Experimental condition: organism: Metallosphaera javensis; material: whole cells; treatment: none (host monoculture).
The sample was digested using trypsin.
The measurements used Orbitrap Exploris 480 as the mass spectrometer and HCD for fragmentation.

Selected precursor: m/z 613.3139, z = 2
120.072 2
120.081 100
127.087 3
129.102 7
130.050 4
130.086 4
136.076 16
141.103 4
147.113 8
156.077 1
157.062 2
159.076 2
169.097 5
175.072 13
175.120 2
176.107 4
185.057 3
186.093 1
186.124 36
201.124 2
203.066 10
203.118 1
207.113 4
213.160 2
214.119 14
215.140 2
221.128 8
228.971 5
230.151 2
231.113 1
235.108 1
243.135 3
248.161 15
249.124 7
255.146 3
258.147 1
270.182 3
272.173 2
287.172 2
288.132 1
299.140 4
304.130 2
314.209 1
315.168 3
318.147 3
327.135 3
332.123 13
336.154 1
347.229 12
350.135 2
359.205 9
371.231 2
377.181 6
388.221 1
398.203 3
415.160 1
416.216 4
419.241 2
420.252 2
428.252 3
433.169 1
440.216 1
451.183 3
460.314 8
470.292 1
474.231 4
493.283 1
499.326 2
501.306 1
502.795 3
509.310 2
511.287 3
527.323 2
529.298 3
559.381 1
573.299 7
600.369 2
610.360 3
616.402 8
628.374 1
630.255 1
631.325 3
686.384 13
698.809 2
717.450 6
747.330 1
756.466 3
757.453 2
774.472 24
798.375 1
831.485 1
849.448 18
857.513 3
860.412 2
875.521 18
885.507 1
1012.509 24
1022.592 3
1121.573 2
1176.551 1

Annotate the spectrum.
175.12	y1
272.17	y2
359.21	y3
474.23	y4
573.30	y5
686.38	y6
849.45	y7
1012.51	y8
214.12	b2
377.18	b3
255.15	y2-NH3
416.22	y7-H2O++
186.12	a2
440.22	internal YYL
136.08	immonium Y

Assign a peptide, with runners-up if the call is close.
NVYYLVDSPR
Estimated probability: 99%
Probably co-isolated: DSFTGTGVIVTK, 2+, precursor 612.83. Ions: y1 147.11, b2 203.07, y2 248.16, y3 347.23, b3 350.14, b4 451.18, y4 460.31, y5 559.38, y6 616.40, y7 717.45, y8 774.47, y9 875.52, y10 1022.59